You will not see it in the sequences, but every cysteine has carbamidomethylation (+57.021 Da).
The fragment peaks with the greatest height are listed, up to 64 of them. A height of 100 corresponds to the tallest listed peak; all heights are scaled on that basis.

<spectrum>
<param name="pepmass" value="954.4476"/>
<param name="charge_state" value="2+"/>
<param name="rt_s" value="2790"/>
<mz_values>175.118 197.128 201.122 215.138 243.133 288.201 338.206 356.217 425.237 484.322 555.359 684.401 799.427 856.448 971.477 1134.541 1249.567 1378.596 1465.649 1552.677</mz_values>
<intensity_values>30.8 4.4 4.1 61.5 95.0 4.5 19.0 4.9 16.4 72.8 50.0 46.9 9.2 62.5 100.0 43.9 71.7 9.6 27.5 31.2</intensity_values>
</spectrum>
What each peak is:
mz,ion
971.48,y9
243.13,b2
484.32,y4
1249.57,y11
856.45,y8
215.14,a2
555.36,y5
684.40,y6
1134.54,y10
1552.68,y14
175.12,y1
1465.65,y13
338.21,b3-18
425.24,b4-18
1378.60,y12
799.43,y7
356.22,b3
288.20,y2
197.13,int PV
201.12,int LS
Candidate: ELLSSQ[Deamidated]DYDGDEAPVIR (confidence 98%)
Modifications: deamidation on Q6
Molecular formula: C81H126N20O33
Precursor mass error: +0.5 ppm
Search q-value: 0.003
Measured neutral mass: 1906.881 Da
Stretches of unproven order: E1-L2, P14-V15

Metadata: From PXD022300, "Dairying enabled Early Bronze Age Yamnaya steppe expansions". Sample details: organism: Homo sapiens; material: dental calculus (ancient). The protease here was trypsin. The experiment used Q Exactive HF as its mass spectrometer.